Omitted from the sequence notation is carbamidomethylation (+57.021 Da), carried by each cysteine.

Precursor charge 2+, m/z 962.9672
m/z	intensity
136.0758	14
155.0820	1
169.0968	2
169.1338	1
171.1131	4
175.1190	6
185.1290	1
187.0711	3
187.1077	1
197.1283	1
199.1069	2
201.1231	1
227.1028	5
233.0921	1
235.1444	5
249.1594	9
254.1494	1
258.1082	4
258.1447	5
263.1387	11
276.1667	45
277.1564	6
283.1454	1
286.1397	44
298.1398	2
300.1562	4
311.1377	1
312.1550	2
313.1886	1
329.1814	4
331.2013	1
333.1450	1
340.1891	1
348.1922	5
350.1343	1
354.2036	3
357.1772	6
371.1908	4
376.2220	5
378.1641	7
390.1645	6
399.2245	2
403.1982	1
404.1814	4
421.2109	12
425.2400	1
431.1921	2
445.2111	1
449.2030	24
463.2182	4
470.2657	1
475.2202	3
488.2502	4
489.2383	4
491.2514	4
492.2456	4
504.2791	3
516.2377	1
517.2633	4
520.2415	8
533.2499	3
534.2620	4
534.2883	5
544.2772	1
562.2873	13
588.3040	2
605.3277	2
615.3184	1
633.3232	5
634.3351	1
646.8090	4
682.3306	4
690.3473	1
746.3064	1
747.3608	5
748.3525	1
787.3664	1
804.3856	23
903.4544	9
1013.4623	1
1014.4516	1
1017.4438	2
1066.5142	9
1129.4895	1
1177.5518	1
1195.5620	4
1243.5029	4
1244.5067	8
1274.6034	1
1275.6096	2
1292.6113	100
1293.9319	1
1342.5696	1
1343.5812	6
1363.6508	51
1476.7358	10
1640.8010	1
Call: ADVYIAPEYVGGGELDTR, 99%
Chemical formula: C85H129N21O30; Calculated monoisotopic mass: 1923.9214 Da; Precursor error: -0.8 ppm; Explained intensity: 81%; Backbone bonds with an ion: 15 of 17; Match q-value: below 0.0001; Protein: Protein kinase domain protein (MXAN_2077, Q1DAL7); Location: 219-236; Protein's organism: Myxococcus xanthus; Order taken from the database: A1-D2, L15-D16
Marked peaks: 136.0758 = imm Y, 169.0968 = internal AP, 175.1190 = y1, 185.1290 = internal IA, 187.0711 = b2, 199.1069 = internal PE-CO, 227.1028 = internal PE, 235.1444 = internal VY-CO, 249.1594 = internal YI-CO, 258.1447 = a3, 263.1387 = internal VY, 276.1667 = y2, 277.1564 = internal YI, 286.1397 = b3, 298.1398 = internal APE, 300.1562 = internal GEL, 348.1922 = internal YIA, 357.1772 = internal GGEL, 376.2220 = internal VYI, 378.1641 = internal DVY, 390.1645 = internal PEY, 421.2109 = a4, 431.1921 = b4-H2O, 449.2030 = b4, 489.2383 = internal PEYV, 491.2514 = internal DVYI, 504.2791 = y4, 534.2883 = a5, 544.2772 = b5-H2O, 562.2873 = b5, 605.3277 = a6, 615.3184 = b6-H2O, 633.3232 = b6, 646.8090 = y12^2, 682.3306 = y13^2, 690.3473 = y6, 747.3608 = y7, 804.3856 = y8, 903.4544 = y9, 1066.5142 = y10, 1177.5518 = y11-H2O, 1195.5620 = y11, 1274.6034 = b13-H2O, 1275.6096 = b13-H2O+i, 1292.6113 = b13, 1363.6508 = y13, 1476.7358 = y14

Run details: Species: Myxococcus xanthus DK 1622. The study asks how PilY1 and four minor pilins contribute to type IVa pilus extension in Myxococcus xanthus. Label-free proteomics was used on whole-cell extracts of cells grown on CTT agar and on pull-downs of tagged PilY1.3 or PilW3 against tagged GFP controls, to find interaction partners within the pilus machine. The sample: strain: DK1622 derivative. Proteins were digested with trypsin. MS instrument: Q Exactive.